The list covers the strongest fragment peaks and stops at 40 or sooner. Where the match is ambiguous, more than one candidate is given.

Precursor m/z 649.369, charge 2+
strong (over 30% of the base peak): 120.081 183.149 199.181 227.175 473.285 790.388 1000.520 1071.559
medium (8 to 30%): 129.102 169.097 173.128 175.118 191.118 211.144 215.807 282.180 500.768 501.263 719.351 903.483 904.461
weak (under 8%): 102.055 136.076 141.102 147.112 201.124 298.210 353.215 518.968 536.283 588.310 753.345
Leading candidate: LIAPIAMDIGQR
Estimated probability: 99%
PTMs: none; Chemical formula: C57H100N16O16S; Theoretical neutral mass: 1296.7224 Da; Share of listed intensity explained: 80%; Backbone bonds with an ion: 8 of 11; Measured neutral mass: 1296.723 Da
Identified fragments:
internal AP-CO: 141.102
internal AP: 169.097
y1+: 175.118
internal PI-CO: 183.149
a2+: 199.181
internal PI: 211.144
b2+: 227.175
internal IAP: 282.180
b3+: 298.210
internal APIA: 353.215
y4+: 473.285
y9++: 500.768
y10++: 536.283
y5+: 588.310
y6+: 719.351
y7+: 790.388
y8+: 903.483
y9+: 1000.520
y10+: 1071.559

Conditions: Recorded for this sample: organism: biofilm bacterial community (Sphingomonas, Caulobacter, Acidovorax); material: biofilm scraped from pool wall; setting: storage pool for radioactive materials in a nuclear facility. Protein digestion was performed with trypsin. The data come from Q Exactive HF.